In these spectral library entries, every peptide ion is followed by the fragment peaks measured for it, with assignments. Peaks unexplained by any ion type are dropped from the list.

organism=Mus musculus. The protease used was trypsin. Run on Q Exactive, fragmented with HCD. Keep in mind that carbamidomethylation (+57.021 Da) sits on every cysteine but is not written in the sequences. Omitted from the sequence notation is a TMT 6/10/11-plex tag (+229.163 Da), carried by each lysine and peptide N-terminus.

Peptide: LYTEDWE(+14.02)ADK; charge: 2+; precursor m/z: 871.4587
102.055 3 imm. E
136.076 3 imm. Y
159.092 2 imm. W
213.087 2 TE-H2O internal
230.170 100 cleaved tag
231.098 2 TE internal
315.259 21 a1
343.254 32 b1
376.275 52 y1
478.322 4 a2
491.303 6 y2
506.318 11 b2
562.340 8 y3
579.371 2 a3
589.355 2 b3-H2O
607.365 5 b3
705.397 4 y4
718.394 2 b4-H2O
736.408 4 b4
851.435 20 b5
891.476 8 y5
1006.503 2 y6
1037.514 3 b6
1180.566 2 b7
1366.639 2 b9
1367.635 3 b9 iso1
1399.651 2 y9
1400.657 2 y9 iso1
Estimated confidence: high, 90%